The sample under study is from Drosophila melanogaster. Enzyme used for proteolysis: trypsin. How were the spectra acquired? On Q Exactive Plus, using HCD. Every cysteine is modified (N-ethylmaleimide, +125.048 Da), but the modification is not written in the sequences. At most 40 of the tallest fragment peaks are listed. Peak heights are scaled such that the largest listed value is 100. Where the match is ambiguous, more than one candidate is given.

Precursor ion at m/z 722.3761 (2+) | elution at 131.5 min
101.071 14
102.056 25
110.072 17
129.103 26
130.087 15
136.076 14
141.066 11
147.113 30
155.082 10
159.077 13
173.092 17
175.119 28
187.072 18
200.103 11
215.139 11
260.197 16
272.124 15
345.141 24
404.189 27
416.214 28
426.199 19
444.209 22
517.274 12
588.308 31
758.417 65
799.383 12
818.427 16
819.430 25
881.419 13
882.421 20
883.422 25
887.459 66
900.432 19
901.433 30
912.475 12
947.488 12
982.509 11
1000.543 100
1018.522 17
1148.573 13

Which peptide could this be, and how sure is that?
ATDGVIEGIAIGGDR (99%)

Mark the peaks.
102.056 imm. E, 155.082 b_2-H2O+, 159.077 internal EG-CO, 173.092 b_2+, 175.119 y_1+, 187.072 internal EG, 272.124 internal DGV, 345.141 b_4+, 404.189 y_4+, 416.214 a_5+, 426.199 b_5-H2O+, 444.209 b_5+, 517.274 y_5+, 588.308 y_6+, 758.417 y_8+, 887.459 y_9+, 1000.543 y_10+

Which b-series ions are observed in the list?
b2, b4 and b5.